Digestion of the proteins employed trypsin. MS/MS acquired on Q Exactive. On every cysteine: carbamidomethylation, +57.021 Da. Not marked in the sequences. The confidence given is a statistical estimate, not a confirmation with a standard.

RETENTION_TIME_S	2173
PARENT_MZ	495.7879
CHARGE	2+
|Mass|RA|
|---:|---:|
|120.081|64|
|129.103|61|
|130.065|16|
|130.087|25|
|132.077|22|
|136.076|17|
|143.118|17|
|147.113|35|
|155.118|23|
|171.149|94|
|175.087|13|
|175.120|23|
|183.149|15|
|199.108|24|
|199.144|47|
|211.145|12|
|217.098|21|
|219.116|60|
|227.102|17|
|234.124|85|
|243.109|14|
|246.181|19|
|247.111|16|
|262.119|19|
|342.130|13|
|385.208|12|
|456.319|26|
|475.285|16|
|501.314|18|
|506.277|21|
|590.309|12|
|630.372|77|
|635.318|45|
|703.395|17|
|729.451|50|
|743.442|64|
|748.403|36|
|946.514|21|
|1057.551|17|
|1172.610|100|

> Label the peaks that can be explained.
147.113 -> y1, 246.181 -> y2, 456.319 -> y4, 729.451 -> y7, 262.119 -> b2, 129.103 -> y1-H2O, 130.087 -> y1-NH3, 234.124 -> a2, 385.208 -> internal-SSPI, 120.081 -> imm F

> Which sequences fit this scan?
* NFVSSPIVK [0.99]

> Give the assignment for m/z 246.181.
It is y2 at m/z 246.181: the last 2 residues (VK), charge 1+.

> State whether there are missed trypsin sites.
Zero.

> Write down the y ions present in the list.
y1, y2, y4 and y7.